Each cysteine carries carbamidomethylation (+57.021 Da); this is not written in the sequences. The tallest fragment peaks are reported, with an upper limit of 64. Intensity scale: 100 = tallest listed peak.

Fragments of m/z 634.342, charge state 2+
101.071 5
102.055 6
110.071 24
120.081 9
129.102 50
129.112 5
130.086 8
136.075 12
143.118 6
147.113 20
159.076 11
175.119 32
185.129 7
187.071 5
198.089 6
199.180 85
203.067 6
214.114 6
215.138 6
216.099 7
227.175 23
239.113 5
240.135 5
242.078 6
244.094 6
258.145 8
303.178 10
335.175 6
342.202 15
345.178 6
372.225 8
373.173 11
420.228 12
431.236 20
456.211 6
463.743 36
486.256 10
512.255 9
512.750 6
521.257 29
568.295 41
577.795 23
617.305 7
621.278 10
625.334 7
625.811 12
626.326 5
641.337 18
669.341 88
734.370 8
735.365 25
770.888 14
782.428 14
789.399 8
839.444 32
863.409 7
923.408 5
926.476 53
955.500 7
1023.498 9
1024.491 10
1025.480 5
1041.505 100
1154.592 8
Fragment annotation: y9 (1041.505); y5 (669.341); a2 (199.180); y8 (926.476); y4 (568.295); y8(2+) (463.743); y7 (839.444); y1 (175.119); y9(2+) (521.257); imm. H (110.071); b2 (227.175); y10(2+) (577.795); y3 (431.236); b3 (342.202); y6 (782.428); y7(2+) (420.228); internal LDSG (373.173); b5 (486.256); y2 (303.178); y9-18 (1023.498); y9-18(2+) (512.255); internal SGI (258.145); y10 (1154.592); precursor-18(2+) (625.334); y5(2+) (335.175); internal IT (215.138); internal DS (203.067); imm. R (129.112); internal SGI-18 (240.135); imm. Q (101.071); internal TH (239.113)
Assignment: LLDSGITHQQR [very high, 99%]
Modified residues: none
Calculated mass: 1266.6680 Da
Explained intensity: 69%
Backbone bonds with an ion: 10 of 10
Stretches of unproven order: none

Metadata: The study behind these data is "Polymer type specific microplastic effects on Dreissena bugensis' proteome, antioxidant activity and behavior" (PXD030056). organism=Dreissena rostriformis bugensis. The digesting enzyme was trypsin. The mass spectrometer used for acquisition was Q Exactive HF-X.